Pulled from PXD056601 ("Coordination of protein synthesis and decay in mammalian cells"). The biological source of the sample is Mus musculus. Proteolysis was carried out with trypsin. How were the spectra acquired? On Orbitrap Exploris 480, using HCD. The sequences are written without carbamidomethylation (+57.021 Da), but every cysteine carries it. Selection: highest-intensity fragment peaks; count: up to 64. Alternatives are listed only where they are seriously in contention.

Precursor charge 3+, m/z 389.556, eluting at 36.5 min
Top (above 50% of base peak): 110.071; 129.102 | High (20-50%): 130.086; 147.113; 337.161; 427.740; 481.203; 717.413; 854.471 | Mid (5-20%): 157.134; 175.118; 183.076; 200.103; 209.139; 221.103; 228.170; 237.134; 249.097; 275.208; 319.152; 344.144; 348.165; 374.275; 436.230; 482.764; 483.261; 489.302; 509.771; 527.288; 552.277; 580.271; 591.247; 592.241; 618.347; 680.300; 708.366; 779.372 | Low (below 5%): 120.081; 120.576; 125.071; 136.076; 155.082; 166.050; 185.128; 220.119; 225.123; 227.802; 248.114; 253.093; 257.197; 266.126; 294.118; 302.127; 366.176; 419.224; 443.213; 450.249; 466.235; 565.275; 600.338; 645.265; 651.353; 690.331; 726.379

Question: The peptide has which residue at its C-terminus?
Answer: That is lysine (K).

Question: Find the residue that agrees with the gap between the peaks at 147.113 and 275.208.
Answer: Difference 128.095, in line with lysine (K) (residue mass 128.095).

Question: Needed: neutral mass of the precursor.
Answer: The value is 1165.646 Da, the product of (m/z − 1.00728) and 3.

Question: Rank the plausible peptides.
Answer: {"IAQHVEDVKK": "very strong, 99%"}

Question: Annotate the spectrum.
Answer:
ion	m/z
y1 +K	147.113
y2 +K	275.208
y3 +V	374.275
y4 +D	489.302
y5 +E	618.347
y6 +V	717.413
y7 +H	854.471
y7^2+	427.740
y9^2+ +AQ	527.288
b2 +IA	185.128
b4 +QH	450.249
y1-H2O	129.102
y1-NH3	130.086
y2-H2O	257.197
y5-H2O	600.338
y7-NH3^2+	419.224
y8-H2O^2+	482.764
y8-NH3^2+	483.261
a2	157.134
AQ internal	200.103
HV-CO internal	209.139
VK internal	228.170
HV internal	237.134
QH internal	266.126
AQH internal	337.161
VED internal	344.144
HVE-H2O internal	348.165
HVE internal	366.176
AQHV internal	436.230
VEDV internal	443.213
HVED internal	481.203
Imm-H	110.071

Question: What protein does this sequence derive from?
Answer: Syntaxin-2 (Stx2, Q00262), residues 47 to 56.

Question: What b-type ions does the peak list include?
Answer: b2 and b4.

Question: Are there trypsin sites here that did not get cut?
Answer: Yes; the enzyme missed 1, after K9.